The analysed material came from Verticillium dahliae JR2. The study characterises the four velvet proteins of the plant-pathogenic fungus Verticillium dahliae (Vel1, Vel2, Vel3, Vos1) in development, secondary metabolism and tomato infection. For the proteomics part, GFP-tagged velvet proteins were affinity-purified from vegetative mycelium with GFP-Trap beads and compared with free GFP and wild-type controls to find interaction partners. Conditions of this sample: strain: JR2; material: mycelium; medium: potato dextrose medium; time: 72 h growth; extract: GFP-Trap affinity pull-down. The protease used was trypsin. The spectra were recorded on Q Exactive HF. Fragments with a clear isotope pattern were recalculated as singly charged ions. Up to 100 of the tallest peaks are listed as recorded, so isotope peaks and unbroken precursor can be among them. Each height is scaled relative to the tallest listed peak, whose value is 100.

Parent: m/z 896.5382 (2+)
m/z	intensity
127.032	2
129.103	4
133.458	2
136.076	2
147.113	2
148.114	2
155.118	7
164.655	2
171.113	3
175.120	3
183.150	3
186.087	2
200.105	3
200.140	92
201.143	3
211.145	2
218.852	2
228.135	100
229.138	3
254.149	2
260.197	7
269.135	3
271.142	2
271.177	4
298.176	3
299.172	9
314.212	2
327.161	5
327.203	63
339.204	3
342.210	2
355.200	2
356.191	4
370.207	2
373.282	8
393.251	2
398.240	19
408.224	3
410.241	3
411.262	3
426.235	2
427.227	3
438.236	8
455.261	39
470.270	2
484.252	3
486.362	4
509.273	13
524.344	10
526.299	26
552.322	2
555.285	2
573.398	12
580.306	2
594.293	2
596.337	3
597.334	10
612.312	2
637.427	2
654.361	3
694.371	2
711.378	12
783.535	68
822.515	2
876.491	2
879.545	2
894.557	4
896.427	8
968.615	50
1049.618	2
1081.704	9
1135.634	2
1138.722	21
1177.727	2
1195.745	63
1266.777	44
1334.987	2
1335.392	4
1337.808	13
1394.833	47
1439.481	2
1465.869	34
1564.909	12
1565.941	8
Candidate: (cam)-AVVAGAAGGIGQPLSLLLK, probability 0.60
Fragment assignments:
y1-H2O	129.103
y1	147.113
internal VA	171.113
internal PL-CO	183.150
internal GQ	186.087
internal AGA	200.105
a2	200.140
a2 iso1	201.143
internal PL	211.145
b2	228.135
b2 iso1	229.138
y2	260.197
internal AGAA	271.142
internal PLS	298.176
internal IGQ	299.172
b3	327.203
internal QPL	339.204
internal GIGQ	356.191
y3	373.282
b4	398.240
internal PLSL	411.262
internal QPLS	426.235
b5	455.261
y4	486.362
internal PLSLL	524.344
b6	526.299
y5	573.398
b7	597.334
internal PLSLLL	637.427
b8	654.361
b9	711.378
y7	783.535
y8-NH3	894.557
y9	968.615
y10	1081.704
y11	1138.722
y12-H2O	1177.727
y12	1195.745
y13	1266.777
y14	1337.808
y15	1394.833
y16	1465.869